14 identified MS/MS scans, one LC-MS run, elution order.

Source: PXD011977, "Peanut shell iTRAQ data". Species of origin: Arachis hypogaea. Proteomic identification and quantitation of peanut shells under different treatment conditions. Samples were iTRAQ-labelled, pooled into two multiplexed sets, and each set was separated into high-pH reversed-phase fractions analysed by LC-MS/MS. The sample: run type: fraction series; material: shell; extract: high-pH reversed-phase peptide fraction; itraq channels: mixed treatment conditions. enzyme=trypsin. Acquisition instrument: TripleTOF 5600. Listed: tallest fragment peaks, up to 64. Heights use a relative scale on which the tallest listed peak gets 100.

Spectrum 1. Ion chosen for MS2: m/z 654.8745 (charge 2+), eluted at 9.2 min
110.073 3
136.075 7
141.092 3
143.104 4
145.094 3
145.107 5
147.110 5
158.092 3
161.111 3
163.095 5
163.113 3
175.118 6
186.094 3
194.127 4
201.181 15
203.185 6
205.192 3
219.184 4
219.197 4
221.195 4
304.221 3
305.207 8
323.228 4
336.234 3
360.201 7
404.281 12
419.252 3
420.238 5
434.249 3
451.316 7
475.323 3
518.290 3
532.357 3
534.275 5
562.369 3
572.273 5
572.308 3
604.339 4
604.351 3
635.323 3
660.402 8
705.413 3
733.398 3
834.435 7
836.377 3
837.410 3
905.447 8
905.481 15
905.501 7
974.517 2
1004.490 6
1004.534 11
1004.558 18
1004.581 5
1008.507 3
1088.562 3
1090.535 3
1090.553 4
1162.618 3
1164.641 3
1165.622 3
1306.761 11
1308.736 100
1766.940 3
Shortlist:
  [iTRAQ8plex]-VATESSLAAR, probability 90%
Backbone bonds with an ion: 5 of 9 | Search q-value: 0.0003
Labelled peaks: 175.12 (y1+), 604.34 (y6+), 733.40 (y7+), 834.44 (y8+), 905.48 (y9+), 404.28 (b1+), 475.32 (b2+), 705.41 (b4+), 158.09 (y1-NH3+)

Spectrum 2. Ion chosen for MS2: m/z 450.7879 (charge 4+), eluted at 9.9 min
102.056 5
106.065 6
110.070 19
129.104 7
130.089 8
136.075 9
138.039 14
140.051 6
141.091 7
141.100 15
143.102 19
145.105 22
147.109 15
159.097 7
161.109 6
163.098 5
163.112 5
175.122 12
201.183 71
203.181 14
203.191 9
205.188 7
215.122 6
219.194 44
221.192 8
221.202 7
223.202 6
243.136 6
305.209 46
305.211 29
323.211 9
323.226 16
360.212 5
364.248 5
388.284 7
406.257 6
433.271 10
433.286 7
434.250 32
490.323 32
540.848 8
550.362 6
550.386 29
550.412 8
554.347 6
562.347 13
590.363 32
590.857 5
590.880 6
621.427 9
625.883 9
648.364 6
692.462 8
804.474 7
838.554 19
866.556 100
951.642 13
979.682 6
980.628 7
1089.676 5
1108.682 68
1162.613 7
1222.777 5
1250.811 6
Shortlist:
  [iTRAQ8plex]-EK[iTRAQ8plex]IEAAVK[iTRAQ8plex], probability 98%
Backbone bonds with an ion: 6 of 7 | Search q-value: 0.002
Labelled peaks: 550.39 (y2+), 621.43 (y3+), 692.46 (y4+), 434.25 (b1+), 866.56 (b2+), 490.32 (b3++), 1108.68 (b4+), 590.36 (b5++), 625.88 (b6++), 804.47 (y5-NH3+), 406.26 (a1+), 838.55 (a2+), 951.64 (a3+), 102.06 (E immonium), 305.21 (whole tag)

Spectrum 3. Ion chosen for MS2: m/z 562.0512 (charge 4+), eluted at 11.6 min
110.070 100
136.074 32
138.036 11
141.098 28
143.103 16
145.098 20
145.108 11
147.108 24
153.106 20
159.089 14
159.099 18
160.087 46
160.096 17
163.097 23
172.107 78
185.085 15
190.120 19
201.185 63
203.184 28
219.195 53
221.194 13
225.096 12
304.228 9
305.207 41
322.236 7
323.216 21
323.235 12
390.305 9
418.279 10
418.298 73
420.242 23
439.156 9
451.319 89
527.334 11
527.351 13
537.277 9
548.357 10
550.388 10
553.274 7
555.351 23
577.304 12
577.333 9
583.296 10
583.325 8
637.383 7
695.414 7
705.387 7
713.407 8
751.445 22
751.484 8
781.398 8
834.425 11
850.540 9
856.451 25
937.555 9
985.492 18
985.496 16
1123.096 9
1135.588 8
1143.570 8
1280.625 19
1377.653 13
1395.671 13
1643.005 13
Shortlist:
  [iTRAQ8plex]-LHEGDEWHSVGGSVK[iTRAQ8plex], probability 99%
Backbone bonds with an ion: 9 of 14 | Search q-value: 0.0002
Labelled peaks: 451.32 (y1+), 550.39 (y2+), 850.54 (y6+), 937.56 (y7+), 781.40 (y12++), 418.30 (b1+), 555.35 (b2+), 856.45 (b5+), 985.49 (b6+), 1395.67 (b9+), 1377.65 (b9-H2O+), 390.31 (a1+), 527.35 (a2+), 1123.10 (parent++), 439.16 (internal HEGD), 110.07 (H immonium), 159.09 (W immonium)

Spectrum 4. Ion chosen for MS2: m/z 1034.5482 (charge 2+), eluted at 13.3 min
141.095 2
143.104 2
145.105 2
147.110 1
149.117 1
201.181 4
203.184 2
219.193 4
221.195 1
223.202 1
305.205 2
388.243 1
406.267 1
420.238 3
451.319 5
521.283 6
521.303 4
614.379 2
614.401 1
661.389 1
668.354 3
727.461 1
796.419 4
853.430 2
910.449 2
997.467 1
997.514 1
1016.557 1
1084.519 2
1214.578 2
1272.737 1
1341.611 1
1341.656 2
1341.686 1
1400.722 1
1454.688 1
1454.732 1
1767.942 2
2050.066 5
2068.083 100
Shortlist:
  [iTRAQ8plex]-TDFQGGSSEQLYK[iTRAQ8plex], probability 99%
Backbone bonds with an ion: 10 of 12 | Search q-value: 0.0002
Labelled peaks: 451.32 (y1+), 614.38 (y2+), 727.46 (y3+), 1400.72 (y10+), 521.28 (b2+), 668.35 (b3+), 796.42 (b4+), 853.43 (b5+), 910.45 (b6+), 997.47 (b7+), 1084.52 (b8+), 1341.61 (b10+), 1454.69 (b11+)

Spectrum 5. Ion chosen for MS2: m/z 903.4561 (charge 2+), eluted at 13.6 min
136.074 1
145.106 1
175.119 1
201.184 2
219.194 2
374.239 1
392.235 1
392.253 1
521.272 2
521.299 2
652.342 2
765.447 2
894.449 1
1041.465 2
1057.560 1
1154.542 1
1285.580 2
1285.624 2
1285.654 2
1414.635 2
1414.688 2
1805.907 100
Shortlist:
  [iTRAQ8plex]-SEGGNYELYVSQR, probability 90%
Backbone bonds with an ion: 5 of 12 | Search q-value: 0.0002 | Source protein: TF-B3 domain-containing protein (Ahy_B06g086045, A0A444YWJ8)
Labelled peaks: 175.12 (y1+), 652.34 (y5+), 1285.62 (y11+), 1414.64 (y12+), 392.24 (b1+), 1041.47 (b7+), 1154.54 (b8+), 894.45 (parent-H2O++), 136.07 (Y immonium)

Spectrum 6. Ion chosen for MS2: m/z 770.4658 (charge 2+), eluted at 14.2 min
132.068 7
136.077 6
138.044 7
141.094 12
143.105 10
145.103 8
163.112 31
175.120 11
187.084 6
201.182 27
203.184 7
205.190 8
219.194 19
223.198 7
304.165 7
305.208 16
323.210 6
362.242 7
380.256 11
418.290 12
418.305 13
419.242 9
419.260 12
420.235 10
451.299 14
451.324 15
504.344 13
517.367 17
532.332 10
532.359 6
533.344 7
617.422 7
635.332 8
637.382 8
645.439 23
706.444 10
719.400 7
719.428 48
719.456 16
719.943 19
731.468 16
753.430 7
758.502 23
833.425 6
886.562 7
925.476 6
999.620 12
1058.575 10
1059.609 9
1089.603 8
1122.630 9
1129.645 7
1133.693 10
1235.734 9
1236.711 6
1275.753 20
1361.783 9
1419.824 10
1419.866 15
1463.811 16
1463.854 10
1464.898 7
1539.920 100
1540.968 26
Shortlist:
  [iTRAQ8plex]-LVVDAATDK[iTRAQ8plex], probability 90%
Backbone bonds with an ion: 4 of 8 | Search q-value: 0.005
Labelled peaks: 451.32 (y1+), 1122.63 (y8+), 418.29 (b1+), 517.37 (b2+), 731.47 (b4+), 1089.60 (b8+), 1539.92 (parent+)

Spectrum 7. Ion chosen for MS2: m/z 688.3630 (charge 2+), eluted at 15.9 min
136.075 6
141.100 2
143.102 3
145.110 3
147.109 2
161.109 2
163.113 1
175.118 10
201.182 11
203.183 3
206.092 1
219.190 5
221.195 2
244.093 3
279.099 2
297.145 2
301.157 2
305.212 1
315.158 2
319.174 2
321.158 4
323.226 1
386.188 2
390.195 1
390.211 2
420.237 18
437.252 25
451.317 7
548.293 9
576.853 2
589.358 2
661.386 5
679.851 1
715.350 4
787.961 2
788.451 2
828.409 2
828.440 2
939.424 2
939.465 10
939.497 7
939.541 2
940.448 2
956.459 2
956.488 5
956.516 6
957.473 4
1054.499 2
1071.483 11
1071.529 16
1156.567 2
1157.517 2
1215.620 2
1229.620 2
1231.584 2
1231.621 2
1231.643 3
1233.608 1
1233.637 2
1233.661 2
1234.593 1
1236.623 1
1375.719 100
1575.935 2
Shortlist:
  [iTRAQ8plex]-DQIYDVYR, probability 99%
Backbone bonds with an ion: 5 of 7 | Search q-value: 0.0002
Labelled peaks: 175.12 (y1+), 437.25 (y3+), 715.35 (y5+), 828.44 (y6+), 956.49 (y7+), 420.24 (b1+), 548.29 (b2+), 661.39 (b3+), 939.47 (b5+), 321.16 (y2-NH3+), 679.85 (parent-NH3++), 1375.72 (parent+), 136.08 (Y immonium), 305.21 (whole tag)

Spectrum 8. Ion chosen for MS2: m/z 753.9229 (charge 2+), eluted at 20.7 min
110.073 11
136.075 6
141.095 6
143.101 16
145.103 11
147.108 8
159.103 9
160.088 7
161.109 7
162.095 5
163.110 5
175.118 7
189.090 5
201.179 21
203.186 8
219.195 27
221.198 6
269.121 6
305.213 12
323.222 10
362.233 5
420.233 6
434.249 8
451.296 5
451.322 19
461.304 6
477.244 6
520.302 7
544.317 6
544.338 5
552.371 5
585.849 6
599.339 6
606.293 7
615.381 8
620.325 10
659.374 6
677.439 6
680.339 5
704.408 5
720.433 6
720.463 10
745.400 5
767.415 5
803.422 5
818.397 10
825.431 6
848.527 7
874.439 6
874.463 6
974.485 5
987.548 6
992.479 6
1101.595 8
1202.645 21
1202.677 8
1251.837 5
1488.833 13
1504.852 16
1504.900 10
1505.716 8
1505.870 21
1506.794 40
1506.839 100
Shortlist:
  [iTRAQ8plex]-TNLAANMAQLR, probability 90%
Backbone bonds with an ion: 5 of 10 | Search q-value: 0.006
Labelled peaks: 175.12 (y1+), 803.42 (y7+), 874.46 (y8+), 987.55 (y9+), 1101.60 (y10+), 520.30 (b2+), 615.38 (b3-H2O+), 745.40 (parent-NH3++), 1506.84 (parent+), 305.21 (whole tag)

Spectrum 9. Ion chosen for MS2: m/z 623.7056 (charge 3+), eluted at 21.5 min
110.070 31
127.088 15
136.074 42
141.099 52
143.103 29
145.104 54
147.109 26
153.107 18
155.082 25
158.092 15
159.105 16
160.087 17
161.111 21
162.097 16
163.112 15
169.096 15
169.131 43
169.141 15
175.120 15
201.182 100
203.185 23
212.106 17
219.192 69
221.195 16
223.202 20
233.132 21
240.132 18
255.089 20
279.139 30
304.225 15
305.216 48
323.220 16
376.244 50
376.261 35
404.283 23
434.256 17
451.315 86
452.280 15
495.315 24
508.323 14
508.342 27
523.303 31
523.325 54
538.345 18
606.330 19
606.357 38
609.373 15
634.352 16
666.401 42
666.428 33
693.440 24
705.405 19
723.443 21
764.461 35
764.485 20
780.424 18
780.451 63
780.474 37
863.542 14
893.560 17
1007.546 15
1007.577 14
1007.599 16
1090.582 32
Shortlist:
  [iTRAQ8plex]-AFTVGIGGPVGTGK[iTRAQ8plex], probability 99%
Backbone bonds with an ion: 9 of 13 | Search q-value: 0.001
Labelled peaks: 451.32 (y1+), 508.34 (y2+), 609.37 (y3+), 666.40 (y4+), 376.24 (b1+), 523.33 (b2+), 723.44 (b4+), 780.45 (b5+), 1007.58 (b8+), 606.36 (b3-H2O+), 495.32 (a2+)

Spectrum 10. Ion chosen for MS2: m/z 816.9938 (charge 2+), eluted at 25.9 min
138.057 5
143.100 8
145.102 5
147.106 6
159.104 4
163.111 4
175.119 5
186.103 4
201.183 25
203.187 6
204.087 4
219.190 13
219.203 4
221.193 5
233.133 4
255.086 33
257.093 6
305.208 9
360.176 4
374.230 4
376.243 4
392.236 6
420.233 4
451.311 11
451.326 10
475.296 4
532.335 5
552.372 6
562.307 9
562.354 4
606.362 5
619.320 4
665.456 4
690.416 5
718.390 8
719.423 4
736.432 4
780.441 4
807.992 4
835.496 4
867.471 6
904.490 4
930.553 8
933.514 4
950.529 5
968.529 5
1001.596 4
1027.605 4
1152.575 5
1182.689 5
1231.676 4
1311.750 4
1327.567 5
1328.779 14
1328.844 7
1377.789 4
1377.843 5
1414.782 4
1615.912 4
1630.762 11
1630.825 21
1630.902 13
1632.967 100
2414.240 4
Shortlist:
  [iTRAQ8plex]-STLFNTLTK[iTRAQ8plex], probability 90%
Backbone bonds with an ion: 5 of 8 | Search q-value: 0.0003 | Source protein: Obg-like ATPase 1 (Ahy_B04g069871, A0A444ZDX5)
Labelled peaks: 451.31 (y1+), 552.37 (y2+), 665.46 (y3+), 1027.61 (y6+), 867.47 (b5+), 968.53 (b6+), 1182.69 (b8+), 950.53 (b6-H2O+), 807.99 (parent-H2O++), 1632.97 (parent+)

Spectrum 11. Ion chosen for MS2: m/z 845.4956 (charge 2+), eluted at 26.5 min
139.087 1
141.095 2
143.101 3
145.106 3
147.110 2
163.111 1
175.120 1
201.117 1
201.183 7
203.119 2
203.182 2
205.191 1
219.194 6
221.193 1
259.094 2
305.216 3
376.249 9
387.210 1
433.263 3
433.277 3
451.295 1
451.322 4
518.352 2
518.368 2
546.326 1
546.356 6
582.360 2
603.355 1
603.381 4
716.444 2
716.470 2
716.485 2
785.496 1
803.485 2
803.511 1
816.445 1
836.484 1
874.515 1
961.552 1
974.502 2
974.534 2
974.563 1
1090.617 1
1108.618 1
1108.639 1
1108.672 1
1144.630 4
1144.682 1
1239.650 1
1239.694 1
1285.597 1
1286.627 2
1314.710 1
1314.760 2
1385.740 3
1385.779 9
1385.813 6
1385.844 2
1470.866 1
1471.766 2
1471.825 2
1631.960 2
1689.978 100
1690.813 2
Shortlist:
  [iTRAQ8plex]-AGIGLSASFMK[iTRAQ8plex], probability 99%
Backbone bonds with an ion: 10 of 10 | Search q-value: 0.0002
Labelled peaks: 451.32 (y1+), 582.36 (y2+), 816.45 (y4+), 974.53 (y6+), 1144.63 (y8+), 1314.76 (y10+), 376.25 (b1+), 433.28 (b2+), 546.36 (b3+), 603.38 (b4+), 716.47 (b5+), 803.49 (b6+), 874.52 (b7+), 961.55 (b8+), 1108.64 (b9+), 1239.65 (b10+), 1239.69 (y9-H2O+), 785.50 (b6-H2O+), 1090.62 (b9-H2O+), 518.37 (a3+), 836.48 (parent-H2O++), 1689.98 (parent+), 305.22 (whole tag)

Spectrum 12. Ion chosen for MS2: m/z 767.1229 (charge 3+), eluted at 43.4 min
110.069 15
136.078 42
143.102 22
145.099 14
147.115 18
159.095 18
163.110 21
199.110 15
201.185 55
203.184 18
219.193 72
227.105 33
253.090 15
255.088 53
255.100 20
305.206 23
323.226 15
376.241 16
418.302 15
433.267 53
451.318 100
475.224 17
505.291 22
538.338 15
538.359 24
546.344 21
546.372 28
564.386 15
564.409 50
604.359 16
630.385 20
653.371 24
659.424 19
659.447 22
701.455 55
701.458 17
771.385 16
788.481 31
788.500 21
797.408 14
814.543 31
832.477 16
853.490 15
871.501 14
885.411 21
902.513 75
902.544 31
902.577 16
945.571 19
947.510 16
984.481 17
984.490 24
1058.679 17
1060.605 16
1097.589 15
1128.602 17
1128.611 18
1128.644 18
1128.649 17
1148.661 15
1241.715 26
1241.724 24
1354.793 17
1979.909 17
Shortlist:
  [iTRAQ8plex]-QLIENPELLMLHLK[iTRAQ8plex], probability 99%
Backbone bonds with an ion: 12 of 13 | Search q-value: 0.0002
Labelled peaks: 451.32 (y1+), 564.41 (y2+), 701.46 (y3+), 814.54 (y4+), 945.57 (y5+), 1058.68 (y6+), 433.27 (b1+), 546.34 (b2+), 659.45 (b3+), 788.48 (b4+), 902.51 (b5+), 1128.61 (b7+), 1241.72 (b8+), 1354.79 (b9+), 110.07 (H immonium)

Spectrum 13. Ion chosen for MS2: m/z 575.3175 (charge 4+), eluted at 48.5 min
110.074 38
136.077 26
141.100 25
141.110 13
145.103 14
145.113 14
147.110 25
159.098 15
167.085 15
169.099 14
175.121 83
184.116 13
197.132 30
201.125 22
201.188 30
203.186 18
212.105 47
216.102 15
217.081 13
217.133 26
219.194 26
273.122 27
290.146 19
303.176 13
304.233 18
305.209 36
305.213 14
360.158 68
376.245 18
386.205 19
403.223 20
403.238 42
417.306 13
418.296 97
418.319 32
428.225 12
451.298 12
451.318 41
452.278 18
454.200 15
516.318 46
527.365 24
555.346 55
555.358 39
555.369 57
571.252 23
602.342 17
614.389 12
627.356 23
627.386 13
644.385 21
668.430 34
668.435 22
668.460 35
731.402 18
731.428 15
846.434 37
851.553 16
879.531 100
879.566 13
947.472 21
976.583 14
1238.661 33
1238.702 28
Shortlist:
  [iTRAQ8plex]-IHLPNPFDLTDSQILDR, probability 99%
Backbone bonds with an ion: 14 of 16 | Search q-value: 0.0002
Labelled peaks: 175.12 (y1+), 290.15 (y2+), 403.22 (y3+), 516.32 (y4+), 644.39 (y5+), 731.40 (y6+), 846.43 (y7+), 947.47 (y8+), 418.30 (b1+), 555.36 (b2+), 668.44 (b3+), 879.53 (b5+), 976.58 (b6+), 1238.70 (b8+), 273.12 (y2-NH3+), 386.21 (y3-NH3+), 627.36 (y5-NH3+), 527.37 (a2+), 360.16 (internal PFD), 571.25 (internal PNPFD), 305.21 (whole tag)

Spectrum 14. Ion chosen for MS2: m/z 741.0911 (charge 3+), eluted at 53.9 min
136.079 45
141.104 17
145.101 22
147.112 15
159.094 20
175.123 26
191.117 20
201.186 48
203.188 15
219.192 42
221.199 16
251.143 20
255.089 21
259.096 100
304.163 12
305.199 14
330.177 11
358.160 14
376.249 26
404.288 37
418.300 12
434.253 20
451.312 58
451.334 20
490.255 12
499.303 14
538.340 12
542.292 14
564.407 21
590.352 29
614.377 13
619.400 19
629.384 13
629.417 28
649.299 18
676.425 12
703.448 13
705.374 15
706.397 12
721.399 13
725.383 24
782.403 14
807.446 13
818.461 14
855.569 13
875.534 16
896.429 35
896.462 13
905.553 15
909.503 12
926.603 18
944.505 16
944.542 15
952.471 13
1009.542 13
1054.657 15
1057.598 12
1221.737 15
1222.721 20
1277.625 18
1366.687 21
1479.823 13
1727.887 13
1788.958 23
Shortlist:
  [iTRAQ8plex]-AYGEGNLGTQALILVLER, probability 99%
Backbone bonds with an ion: 9 of 17 | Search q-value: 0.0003 | Source protein: 3-hydroxyisobutyrate dehydrogenase-like 1, mitochondrial (Ahy_A03g014502, A0A445DY80)
Labelled peaks: 304.16 (y2+), 855.57 (y7+), 926.60 (y8+), 1054.66 (y9+), 376.25 (b1+), 725.38 (b4+), 782.40 (b5+), 896.43 (b6+), 1009.54 (b7+), 1366.69 (b11+), 1277.63 (b10-H2O+)